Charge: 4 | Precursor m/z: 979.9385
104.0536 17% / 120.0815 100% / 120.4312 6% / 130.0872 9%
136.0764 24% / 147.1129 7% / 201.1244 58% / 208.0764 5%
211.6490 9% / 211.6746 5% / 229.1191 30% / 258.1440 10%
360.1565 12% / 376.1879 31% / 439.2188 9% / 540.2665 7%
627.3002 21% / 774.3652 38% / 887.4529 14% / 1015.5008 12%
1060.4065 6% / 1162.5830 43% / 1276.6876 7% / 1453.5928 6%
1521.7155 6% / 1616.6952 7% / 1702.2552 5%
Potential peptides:
#1 DLFMMAEYEHSVYTFETSDVDMLFQLFSTYEK [0.90]
PTMs: none | Elemental formula: C179H254N36O57S3 | Monoisotopic mass: 3915.7246 Da | Organism: Bacillus subtilis | Measured neutral mass: 3915.725 Da
Annotation: 104.0536 [immonium M], 120.0815 [immonium F], 130.0872 [y1-NH3], 136.0764 [immonium Y], 147.1129 [y1], 201.1244 [a2], 229.1191 [b2], 258.1440 [y2-H2O], 360.1565 [internal DML], 376.1879 [b3], 439.2188 [y3], 540.2665 [y4], 627.3002 [y5], 774.3652 [y6], 887.4529 [y7], 1015.5008 [y8], 1162.5830 [y9], 1453.5928 [b12], 1521.7155 [y12], 1616.6952 [b13]

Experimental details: Source species: Bacillus subtilis subsp. subtilis str. 168. Sample details: strain: 168. Digestion of the proteins employed trypsin. The mass spectrometer used for acquisition was Q Exactive.